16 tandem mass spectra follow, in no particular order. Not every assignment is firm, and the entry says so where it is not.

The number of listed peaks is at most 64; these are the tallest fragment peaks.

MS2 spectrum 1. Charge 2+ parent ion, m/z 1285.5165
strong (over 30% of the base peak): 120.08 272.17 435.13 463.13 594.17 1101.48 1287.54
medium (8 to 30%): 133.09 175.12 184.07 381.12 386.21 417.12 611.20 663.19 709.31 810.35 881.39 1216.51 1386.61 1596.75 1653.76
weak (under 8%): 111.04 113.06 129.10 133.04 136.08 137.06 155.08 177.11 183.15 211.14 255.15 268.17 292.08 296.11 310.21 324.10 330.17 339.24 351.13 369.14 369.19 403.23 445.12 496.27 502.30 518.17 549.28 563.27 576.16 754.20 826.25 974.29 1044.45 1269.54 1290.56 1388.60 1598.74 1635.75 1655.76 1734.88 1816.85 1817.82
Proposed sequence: C(+39.99)DGFMC(+57.02)YGPLVADGYATC(+57.02)YNPR [0.70]; anything else [0.30]
Peak assignments: imm. F (120.08), imm. C(cam) (133.04), imm. Y (136.08), int(GP) (155.08), y1 (175.12), int(PL-28) (183.15), int(PL) (211.14), y2-17 (255.15), int(GPL) (268.17), y2 (272.17), int(MC(+57.02)) (292.08), int(C(+57.02)Y-28) (296.11), int(PLV) (310.21), int(C(+57.02)Y) (324.10), y3-17 (369.19), int(C(+57.02)YG) (381.12), y3 (386.21), a4 (435.13), b4-18 (445.12), b4 (463.13), int(PLVAD) (496.27), y4 (549.28), b5-18 (576.16), b5 (594.17), y5 (709.31), b6 (754.20), y6 (810.35), y7 (881.39), b8 (974.29), y8 (1044.45), y9 (1101.48), y10 (1216.51), y11-18 (1269.54), y11 (1287.54), y12 (1386.61), y14 (1596.75), y15-18 (1635.75), y15 (1653.76), y16 (1816.85)

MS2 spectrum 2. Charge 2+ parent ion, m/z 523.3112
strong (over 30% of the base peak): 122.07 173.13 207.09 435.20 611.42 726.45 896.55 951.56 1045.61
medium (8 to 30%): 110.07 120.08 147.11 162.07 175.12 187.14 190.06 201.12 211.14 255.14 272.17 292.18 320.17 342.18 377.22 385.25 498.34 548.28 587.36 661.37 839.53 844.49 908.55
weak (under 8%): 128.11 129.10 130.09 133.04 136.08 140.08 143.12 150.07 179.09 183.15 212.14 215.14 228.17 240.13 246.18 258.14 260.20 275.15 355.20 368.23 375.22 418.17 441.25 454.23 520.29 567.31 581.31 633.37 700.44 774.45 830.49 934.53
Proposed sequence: SLGSLPIMVK as its M+1 isotope [0.95]
Calculated monoisotopic mass: 1043.6049 Da
Bond coverage: 7 of 9
Peak assignments: y1-18 (129.10), y1-17 (130.09), y1 (147.11), a2 (173.13), b2 (201.12), y2-18 (228.17), b3-18 (240.13), y2 (246.18), b3 (258.14), int(PIM) (342.18), int(GSLP) (355.20), y3 (377.22), int(PIMV) (441.25), y5 (587.36), y6 (700.44), y8 (844.49)

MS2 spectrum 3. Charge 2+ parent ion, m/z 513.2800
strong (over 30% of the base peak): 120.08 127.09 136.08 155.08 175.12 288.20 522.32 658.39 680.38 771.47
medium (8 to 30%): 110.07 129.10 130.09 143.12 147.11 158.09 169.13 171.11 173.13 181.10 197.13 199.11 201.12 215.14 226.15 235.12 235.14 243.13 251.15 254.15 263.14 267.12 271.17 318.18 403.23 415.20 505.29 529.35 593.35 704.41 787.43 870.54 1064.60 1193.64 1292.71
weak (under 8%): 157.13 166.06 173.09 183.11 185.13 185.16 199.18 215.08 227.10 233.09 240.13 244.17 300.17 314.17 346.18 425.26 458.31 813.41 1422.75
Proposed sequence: (+27.99)-FGISAPHIR [0.85]; anything else [0.15]
Calculated monoisotopic mass: 1024.5454 Da
Bond coverage: 7 of 8
Peak assignments: imm. H (110.07), imm. F (120.08), y1-17 (158.09), y1 (175.12), b2-18 (215.08), b2 (233.09), y2-17 (271.17), y2 (288.20), a3 (318.18), b3 (346.18), b4-18 (415.20), y3 (425.26), y4-17 (505.29), y4 (522.32), y5 (593.35), y6 (680.38)

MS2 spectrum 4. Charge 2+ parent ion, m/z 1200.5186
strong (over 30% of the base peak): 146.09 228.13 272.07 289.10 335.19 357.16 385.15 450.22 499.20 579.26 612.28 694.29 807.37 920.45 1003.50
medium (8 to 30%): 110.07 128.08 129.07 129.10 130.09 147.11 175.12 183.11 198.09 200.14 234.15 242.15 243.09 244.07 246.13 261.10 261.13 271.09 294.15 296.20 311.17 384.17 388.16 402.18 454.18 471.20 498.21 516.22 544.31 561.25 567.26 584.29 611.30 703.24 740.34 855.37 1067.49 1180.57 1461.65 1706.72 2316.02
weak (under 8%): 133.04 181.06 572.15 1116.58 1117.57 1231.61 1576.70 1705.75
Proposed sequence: QC(+57.02)INIEDDDDIM(+15.99)LIDEDTSK as its M+2 isotope [0.99]
Calculated monoisotopic mass: 2397.0200 Da
Bond coverage: 13 of 19
Peak assignments: y1-18 (129.10), y1-17 (130.09), imm. C(cam) (133.04), y1 (147.11), int(IN-28) (200.14), int(IN) (228.13), y2 (234.15), a2 (261.10), b2-18 (271.09), b2-17 (272.07), b2 (289.10), y3 (335.19), b3-18 (384.17), b3-17 (385.15), int(C(+57.02)IN) (388.16), b3 (402.18), y4 (450.22), b4-18 (498.21), b4-17 (499.20), b4 (516.22), y5-18 (561.25), y5 (579.26), b5-18 (611.30), b5-17 (612.28), y6 (694.29), b6-18 (740.34), y7 (807.37), b7-18 (855.37), y8 (920.45), y9-64 (1003.50), y9 (1067.49), y10-64 (1116.58), y10 (1180.57), y11-64 (1231.61), y13-64 (1461.65)

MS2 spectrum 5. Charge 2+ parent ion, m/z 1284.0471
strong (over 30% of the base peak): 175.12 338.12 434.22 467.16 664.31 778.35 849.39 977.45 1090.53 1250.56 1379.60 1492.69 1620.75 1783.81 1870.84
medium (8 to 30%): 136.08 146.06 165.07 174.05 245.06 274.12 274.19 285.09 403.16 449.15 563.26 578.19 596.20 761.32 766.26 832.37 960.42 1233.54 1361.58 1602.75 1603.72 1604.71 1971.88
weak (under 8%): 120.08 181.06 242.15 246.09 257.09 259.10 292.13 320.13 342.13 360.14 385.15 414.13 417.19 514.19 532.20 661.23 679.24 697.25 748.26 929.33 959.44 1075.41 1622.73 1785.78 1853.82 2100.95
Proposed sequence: M(+15.99)W(+3.99)EETSYQLEC(+57.02)LQANTEC(+57.02)VR [0.90]
Calculated monoisotopic mass: 2566.0774 Da
Bond coverage: 18 of 19
Peak assignments: imm. Y (136.08), y1 (175.12), int(QL) (242.15), b2-64 (274.12), y2 (274.19), int(YQ) (292.13), int(W(+3.99)E) (320.13), b2 (338.12), int(EET-18) (342.13), int(EET) (360.14), b3-64 (403.16), y3-17 (417.19), y3 (434.22), b3 (467.16), b4-64 (532.20), y4 (563.26), b4-18 (578.19), b4 (596.20), y5 (664.31), b5-18 (679.24), b5 (697.25), y6-17 (761.32), b6-18 (766.26), y6 (778.35), y7-17 (832.37), y7 (849.39), b7-18 (929.33), y8-18 (959.44), y8-17 (960.42), y8 (977.45), y9 (1090.53), y10-17 (1233.54), y10 (1250.56), y11-18 (1361.58), y11 (1379.60), y12 (1492.69), y13-18 (1602.75), y13-17 (1603.72), y13 (1620.75), y14 (1783.81), y15-17 (1853.82), y15 (1870.84), y16 (1971.88), y17 (2100.95)

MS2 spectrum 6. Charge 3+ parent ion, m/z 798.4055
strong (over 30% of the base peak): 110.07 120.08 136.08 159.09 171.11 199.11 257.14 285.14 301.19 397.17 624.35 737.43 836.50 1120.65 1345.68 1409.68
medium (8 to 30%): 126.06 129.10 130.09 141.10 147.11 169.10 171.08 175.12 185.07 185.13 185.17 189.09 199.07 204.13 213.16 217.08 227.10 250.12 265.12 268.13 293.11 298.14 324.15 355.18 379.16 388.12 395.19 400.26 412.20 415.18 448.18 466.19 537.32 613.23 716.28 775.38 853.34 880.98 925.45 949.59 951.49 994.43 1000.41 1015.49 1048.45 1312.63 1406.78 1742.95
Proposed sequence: ESPTSEPAWGTQGNLVISHVGPK as its M+2 isotope [0.98]
Calculated monoisotopic mass: 2390.1866 Da
Bond coverage: 13 of 22
Peak assignments: imm. H (110.07), y1-18 (129.10), y1-17 (130.09), y1 (147.11), imm. W (159.09), a2 (189.09), b2-18 (199.07), b2 (217.08), int(EPA) (298.14), y3 (301.19), int(PAW) (355.18), b4-18 (397.17), y4 (400.26), int(PAWG) (412.20), b4 (415.18), y5 (537.32), y6 (624.35), y7 (737.43), y8 (836.50), y17^2 (880.98), y9 (949.59), y11 (1120.65), y14 (1406.78), y17-18 (1742.95)

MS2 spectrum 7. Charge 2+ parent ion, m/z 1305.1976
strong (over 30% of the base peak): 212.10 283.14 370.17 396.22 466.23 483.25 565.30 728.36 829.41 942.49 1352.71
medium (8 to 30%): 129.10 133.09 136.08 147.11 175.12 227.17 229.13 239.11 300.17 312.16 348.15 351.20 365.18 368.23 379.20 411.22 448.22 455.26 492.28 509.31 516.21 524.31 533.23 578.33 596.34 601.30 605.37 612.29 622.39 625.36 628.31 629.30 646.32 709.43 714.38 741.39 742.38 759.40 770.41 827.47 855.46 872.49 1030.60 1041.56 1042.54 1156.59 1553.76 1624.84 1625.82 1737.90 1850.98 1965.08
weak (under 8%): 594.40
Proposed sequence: YSPNAILLIASNPVDVLTYVTW(+31.99)K [0.90]
Calculated monoisotopic mass: 2608.3789 Da
Bond coverage: 15 of 22
Peak assignments: y1-18 (129.10), imm. Y (136.08), y1 (147.11), int(PN) (212.10), int(IL) (227.17), int(PNA) (283.14), int(PVD) (312.16), b3 (348.15), y2 (365.18), int(SPNA) (370.17), int(PNAI) (396.22), int(PVDV) (411.22), y3-18 (448.22), y3 (466.23), int(PNAIL) (509.31), b5-17 (516.21), int(PVDVL) (524.31), b5 (533.23), y4 (565.30), int(PNAILL) (622.39), int(PVDVLT) (625.36), b6-18 (628.31), b6-17 (629.30), b6 (646.32), y5 (728.36), b7-18 (741.39), b7-17 (742.38), b7 (759.40), y6 (829.41), b8-17 (855.46), b8 (872.49), y7 (942.49), y8 (1041.56), y9 (1156.59), y11 (1352.71), y15 (1737.90), y16 (1850.98)

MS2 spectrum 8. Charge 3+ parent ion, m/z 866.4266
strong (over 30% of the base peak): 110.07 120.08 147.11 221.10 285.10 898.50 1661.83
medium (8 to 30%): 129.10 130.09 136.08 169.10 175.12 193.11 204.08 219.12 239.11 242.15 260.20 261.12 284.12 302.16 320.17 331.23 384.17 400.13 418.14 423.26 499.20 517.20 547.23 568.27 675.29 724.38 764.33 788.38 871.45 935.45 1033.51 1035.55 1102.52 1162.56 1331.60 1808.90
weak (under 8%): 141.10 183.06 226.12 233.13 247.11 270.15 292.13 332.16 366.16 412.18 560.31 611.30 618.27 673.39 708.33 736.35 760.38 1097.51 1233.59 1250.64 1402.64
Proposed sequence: HM(+15.99)VYAGIFPADQSQHPQLNDAIK as its M+1 isotope [0.95]
Calculated monoisotopic mass: 2595.2540 Da
Bond coverage: 15 of 22
Peak assignments: imm. H (110.07), imm. F (120.08), y1-18 (129.10), y1-17 (130.09), imm. Y (136.08), int(PA-28) (141.10), y1 (147.11), int(PA) (169.10), int(M(+15.99)V-28) (219.12), b2-64 (221.10), int(PQ) (226.12), int(QL) (242.15), int(M(+15.99)V) (247.11), y2 (260.20), int(PAD) (284.12), b2 (285.10), int(YAG) (292.13), b3-64 (320.17), y3 (331.23), b3-18 (366.16), b3 (384.17), int(PADQ) (412.18), b4 (547.23), y5 (560.31), int(PQLND) (568.27), b6-64 (611.30), b5 (618.27), y6 (673.39), b6 (675.29), b13-18^2 (708.33), a7 (760.38), b7 (788.38), b8-64 (871.45), y8 (898.50), b8 (935.45), y9 (1035.55), y11 (1250.64), y15 (1661.83), y16 (1808.90)

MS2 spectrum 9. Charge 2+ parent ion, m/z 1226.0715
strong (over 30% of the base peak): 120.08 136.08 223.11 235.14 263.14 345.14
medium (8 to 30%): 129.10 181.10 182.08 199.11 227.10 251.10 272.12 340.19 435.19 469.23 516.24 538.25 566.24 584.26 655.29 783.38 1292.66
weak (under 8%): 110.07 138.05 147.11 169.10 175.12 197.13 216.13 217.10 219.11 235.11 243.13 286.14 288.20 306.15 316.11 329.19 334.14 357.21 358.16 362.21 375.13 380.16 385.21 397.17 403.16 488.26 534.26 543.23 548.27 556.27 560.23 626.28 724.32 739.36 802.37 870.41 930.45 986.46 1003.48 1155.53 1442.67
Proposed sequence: VYVGDLGNNASKPELEDAFSYY [0.85]; anything else [0.15]
Calculated monoisotopic mass: 2450.1278 Da
Bond coverage: 6 of 21
Specificity: one end was not made by the enzyme
Peak assignments: imm. F (120.08), imm. Y (136.08), y1 (182.08), int(PE-28) (199.11), int(SK) (216.13), int(FS-18) (217.10), int(AF) (219.11), int(SY-28) (223.11), int(PE) (227.10), int(FS) (235.11), a2 (235.14), int(EL) (243.13), int(SY) (251.10), b2 (263.14), int(VGD) (272.12), int(GDL) (286.14), int(AFS) (306.15), int(EDA) (316.11), int(DAF) (334.14), int(PEL) (340.19), y2 (345.14), int(LED) (358.16), b3 (362.21), int(VGDL) (385.21), int(YVGD) (435.19), int(PELE) (469.23), b5-18 (516.24), b5 (534.26), int(PELED) (584.26), int(PELEDA) (655.29), b10-17 (986.46), b10 (1003.48)

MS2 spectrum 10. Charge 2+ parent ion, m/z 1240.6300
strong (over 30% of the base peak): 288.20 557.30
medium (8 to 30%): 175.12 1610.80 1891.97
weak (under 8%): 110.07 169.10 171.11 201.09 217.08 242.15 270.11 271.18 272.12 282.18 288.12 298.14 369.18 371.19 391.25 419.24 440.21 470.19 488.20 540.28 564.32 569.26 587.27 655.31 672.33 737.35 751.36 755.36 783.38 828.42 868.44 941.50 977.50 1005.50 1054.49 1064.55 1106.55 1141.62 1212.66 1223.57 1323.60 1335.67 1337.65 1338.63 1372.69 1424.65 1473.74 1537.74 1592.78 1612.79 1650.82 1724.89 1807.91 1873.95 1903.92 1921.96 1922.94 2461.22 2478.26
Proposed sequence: VAAESEPALHTC(+57.02)ASLLGVDPGDLR as its M+2 isotope [0.90]
Calculated monoisotopic mass: 2477.2220 Da
Bond coverage: 17 of 23
Peak assignments: imm. H (110.07), int(PA) (169.10), b2 (171.11), y1 (175.12), int(AE) (201.09), int(ES) (217.08), b3 (242.15), int(DPG) (270.11), y2-17 (271.18), int(AAE) (272.12), int(PAL) (282.18), int(AES) (288.12), y2 (288.20), int(EPA) (298.14), int(GVDP) (369.18), b4 (371.19), int(PALH) (419.24), b5-18 (440.21), y5-17 (540.28), y5 (557.30), b6-18 (569.26), b6 (587.27), y6-17 (655.31), y6 (672.33), b8-18 (737.35), b8 (755.36), y8 (828.42), b9 (868.44), y9 (941.50), a10 (977.50), b10 (1005.50), b11 (1106.55), y11 (1141.62), y12 (1212.66), y13 (1372.69), b14 (1424.65), y14 (1473.74), b15 (1537.74), y15-18 (1592.78), y15 (1610.80), b16 (1650.82), y18-18 (1873.95), y18 (1891.97), b19-18 (1903.92)

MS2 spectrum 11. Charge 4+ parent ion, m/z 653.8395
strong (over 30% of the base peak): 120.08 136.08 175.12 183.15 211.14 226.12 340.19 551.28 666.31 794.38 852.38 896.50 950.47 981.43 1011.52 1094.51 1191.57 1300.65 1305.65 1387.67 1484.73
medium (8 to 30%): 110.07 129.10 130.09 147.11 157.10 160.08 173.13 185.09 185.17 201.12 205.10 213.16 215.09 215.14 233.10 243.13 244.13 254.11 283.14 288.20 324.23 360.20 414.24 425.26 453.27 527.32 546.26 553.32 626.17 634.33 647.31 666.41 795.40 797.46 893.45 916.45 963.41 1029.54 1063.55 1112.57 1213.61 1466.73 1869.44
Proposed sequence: MTVGNKN(+0.98)GLLVPSSTTDTELQHIR [0.45]; MTVGNKN(+0.98)GLIVPSSTTDTELQHIR [0.45]; MTVGN(+0.98)KNGLLVPSSTTDTELQHIR [0.10]
Peak assignments (top candidate): imm. H (110.07), y1 (175.12), a2 (205.10), b2-18 (215.09), b2 (233.10), y2 (288.20), int(KN(+0.98)GL) (414.24), y3 (425.26), y4 (553.32), y5 (666.41), y7 (896.50), b9 (916.45), y8 (1011.52), b10 (1029.54), y9 (1112.57), y10 (1213.61), y11 (1300.65), y12 (1387.67), y13-18 (1466.73), y13 (1484.73)

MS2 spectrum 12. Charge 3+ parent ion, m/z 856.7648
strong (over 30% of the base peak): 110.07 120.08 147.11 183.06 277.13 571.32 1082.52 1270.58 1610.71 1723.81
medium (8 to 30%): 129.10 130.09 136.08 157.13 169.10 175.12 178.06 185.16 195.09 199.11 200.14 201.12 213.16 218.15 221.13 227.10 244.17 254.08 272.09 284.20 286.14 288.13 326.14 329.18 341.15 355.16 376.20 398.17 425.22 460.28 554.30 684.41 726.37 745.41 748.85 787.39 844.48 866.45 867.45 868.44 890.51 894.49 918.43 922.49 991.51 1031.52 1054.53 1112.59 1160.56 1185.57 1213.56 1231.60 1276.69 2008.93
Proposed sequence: HGFIRDPVC(+57.02)MGPENIVADVLEAK as its M+1 isotope [0.99]
Calculated monoisotopic mass: 2566.2672 Da
Bond coverage: 14 of 22
Peak assignments: imm. H (110.07), imm. F (120.08), y1-18 (129.10), y1-17 (130.09), y1 (147.11), b2 (195.09), y2-18 (200.14), y2-17 (201.12), y2 (218.15), int(IVA) (284.20), int(VAD) (286.14), y3-18 (329.18), int(GPEN) (398.17), y4 (460.28), b6 (726.37), y7 (745.41), b13^2 (748.85), y8 (844.48), a8 (894.49), b8 (922.49), a9 (1054.53), b9 (1082.52), a10 (1185.57), b10 (1213.56), b11 (1270.58), b14 (1610.71), b15 (1723.81), b18 (2008.93)

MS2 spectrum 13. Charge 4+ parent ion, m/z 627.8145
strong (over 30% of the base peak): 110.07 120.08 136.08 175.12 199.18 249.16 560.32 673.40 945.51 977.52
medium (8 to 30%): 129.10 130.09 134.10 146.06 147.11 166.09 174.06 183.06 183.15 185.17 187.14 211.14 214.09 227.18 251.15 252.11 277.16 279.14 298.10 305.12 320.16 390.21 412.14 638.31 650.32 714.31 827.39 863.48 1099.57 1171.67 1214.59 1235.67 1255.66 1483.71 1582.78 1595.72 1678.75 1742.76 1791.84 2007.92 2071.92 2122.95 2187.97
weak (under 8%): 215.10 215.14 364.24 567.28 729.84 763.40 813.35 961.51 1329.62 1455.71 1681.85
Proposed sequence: ILC(+57.02)HNPSDAQHPIVVLM(+15.99)ETW(+3.99)K [0.40]; anything else [0.60]
Peak assignments: imm. H (110.07), y1-18 (129.10), y1-17 (130.09), y1 (147.11), a2 (199.18), b2 (227.18), y2-17 (320.16), int(C(+57.02)HN) (412.14), y4 (567.28), b5 (638.31), y5-64 (650.32), y5 (714.31), y6 (827.39), y10-64 (1171.67), y10 (1235.67), a13 (1455.71), b13 (1483.71), b14 (1582.78), b15 (1681.85)

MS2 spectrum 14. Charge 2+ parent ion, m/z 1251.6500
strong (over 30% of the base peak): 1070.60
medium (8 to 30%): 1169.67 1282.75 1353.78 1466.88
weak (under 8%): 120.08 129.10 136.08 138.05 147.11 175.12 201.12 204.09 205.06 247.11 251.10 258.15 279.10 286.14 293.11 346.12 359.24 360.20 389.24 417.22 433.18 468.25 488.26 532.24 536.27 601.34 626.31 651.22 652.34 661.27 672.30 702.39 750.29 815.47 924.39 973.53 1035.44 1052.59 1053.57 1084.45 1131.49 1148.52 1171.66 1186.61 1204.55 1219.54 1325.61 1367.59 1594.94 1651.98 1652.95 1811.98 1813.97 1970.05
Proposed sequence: VGEVM(+15.99)GTC(+57.02)GQIALVPGTLTLAGGGAR as its M+1 isotope [0.98]
Calculated monoisotopic mass: 2500.2778 Da
Bond coverage: 18 of 25
Peak assignments: a2 (129.10), y1 (175.12), int(M(+15.99)G) (205.06), int(VM(+15.99)) (247.11), a3 (258.15), b3 (286.14), int(C(+57.02)GQ) (346.12), y4 (360.20), y5 (417.22), int(GEVM(+15.99)) (433.18), b5-64 (468.25), y6 (488.26), b5 (532.24), y7 (601.34), b7-64 (626.31), b7-18 (672.30), y8 (702.39), y9 (815.47), y11 (973.53), b10 (1035.44), y12-18 (1052.59), y12-17 (1053.57), y12 (1070.60), b11-17 (1131.49), b11 (1148.52), y13 (1169.67), b12 (1219.54), y14 (1282.75), y15 (1353.78), y16 (1466.88), y17 (1594.94), y18 (1651.98), y19 (1811.98), y21 (1970.05)

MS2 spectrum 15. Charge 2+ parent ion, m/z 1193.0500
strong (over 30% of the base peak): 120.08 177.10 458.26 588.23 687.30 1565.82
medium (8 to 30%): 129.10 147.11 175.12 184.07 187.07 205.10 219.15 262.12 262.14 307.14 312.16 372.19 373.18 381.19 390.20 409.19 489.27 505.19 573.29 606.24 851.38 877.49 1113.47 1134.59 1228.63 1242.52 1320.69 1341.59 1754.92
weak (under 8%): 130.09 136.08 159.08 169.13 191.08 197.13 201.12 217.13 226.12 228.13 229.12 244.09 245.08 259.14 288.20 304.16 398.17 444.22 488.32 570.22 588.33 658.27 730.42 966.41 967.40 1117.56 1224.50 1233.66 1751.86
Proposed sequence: DASDENGEPFSVQEFNQSLLR as its M+3 isotope [0.90]
Calculated monoisotopic mass: 2381.0771 Da
Bond coverage: 9 of 20
Peak assignments: imm. F (120.08), a2 (159.08), y1 (175.12), b2 (187.07), y2 (288.20), y4 (488.32), y6 (730.42), y7 (877.49), y9-17 (1117.56), y9 (1134.59), y10 (1233.66), y11 (1320.69)

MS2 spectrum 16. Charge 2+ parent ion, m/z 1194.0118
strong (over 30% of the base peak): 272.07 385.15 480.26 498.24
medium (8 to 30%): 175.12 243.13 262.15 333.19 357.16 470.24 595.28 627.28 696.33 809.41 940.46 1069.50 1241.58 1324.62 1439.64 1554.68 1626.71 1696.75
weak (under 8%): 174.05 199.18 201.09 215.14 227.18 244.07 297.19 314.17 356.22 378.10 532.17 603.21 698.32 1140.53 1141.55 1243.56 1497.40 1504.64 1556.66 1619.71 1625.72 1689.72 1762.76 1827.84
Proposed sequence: C(+57.02)Q(-17.03)LLEAADDM(+15.99)TAEMLTDFASR [0.75]; anything else [0.25]
Peak assignments: y1 (175.12), int(LL-28) (199.18), int(EA) (201.09), int(LT) (215.14), int(LL) (227.18), int(LE) (243.13), a2 (244.07), y2 (262.15), b2 (272.07), int(LEA) (314.17), y3 (333.19), int(LLE) (356.22), a3 (357.16), int(DDM(+15.99)) (378.10), b3 (385.15), a4 (470.24), y4 (480.26), b4 (498.24), y5 (595.28), b5 (627.28), y6 (696.33), b6 (698.32), y7 (809.41), y8 (940.46), y9 (1069.50), y10 (1140.53), y11 (1241.58), y12-64 (1324.62), y13-64 (1439.64), y15 (1689.72), y16-64 (1696.75)

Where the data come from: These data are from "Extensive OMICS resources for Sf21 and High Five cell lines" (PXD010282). Organisms in this study: Spodoptera frugiperda and Trichoplusia ni. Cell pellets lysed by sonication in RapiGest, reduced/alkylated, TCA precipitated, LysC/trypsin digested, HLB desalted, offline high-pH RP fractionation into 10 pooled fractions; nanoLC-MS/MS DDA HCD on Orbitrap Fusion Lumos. Enzyme used for proteolysis: trypsin. Charge deconvolution was applied to those fragments whose charge was readable.